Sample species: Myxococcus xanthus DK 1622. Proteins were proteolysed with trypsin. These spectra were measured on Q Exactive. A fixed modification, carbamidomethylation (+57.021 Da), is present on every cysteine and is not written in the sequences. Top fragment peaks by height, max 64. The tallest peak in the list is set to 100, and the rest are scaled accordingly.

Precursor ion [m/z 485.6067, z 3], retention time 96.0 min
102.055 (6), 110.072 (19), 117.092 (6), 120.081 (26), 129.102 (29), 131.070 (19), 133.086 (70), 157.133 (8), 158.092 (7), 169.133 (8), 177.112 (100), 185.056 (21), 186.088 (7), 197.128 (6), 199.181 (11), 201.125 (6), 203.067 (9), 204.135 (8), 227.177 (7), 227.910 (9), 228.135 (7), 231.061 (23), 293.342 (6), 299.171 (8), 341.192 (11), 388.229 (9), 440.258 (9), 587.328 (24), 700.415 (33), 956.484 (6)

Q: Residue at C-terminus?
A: K (lysine).

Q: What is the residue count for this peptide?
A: Its length is 13 residues.

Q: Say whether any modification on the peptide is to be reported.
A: None.

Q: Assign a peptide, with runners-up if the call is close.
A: DDLLNALLFVHGK
Match confidence: secure
Other contenders: none in contention

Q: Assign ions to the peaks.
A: immonium H 110.072, immonium F 120.081, y1-H2O 129.102, a2 203.067, y2 204.135, b2 231.061, int. LNA 299.171, y3 341.192, y4 440.258, y5 587.328, y6 700.415

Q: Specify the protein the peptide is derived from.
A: Calcineurin-like phosphoesterase domain-containing protein (MXAN_4186, Q1D4R2), residues 143 to 155.

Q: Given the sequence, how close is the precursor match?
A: From the calculated m/z, 485.6049, an error of +3.7 ppm follows.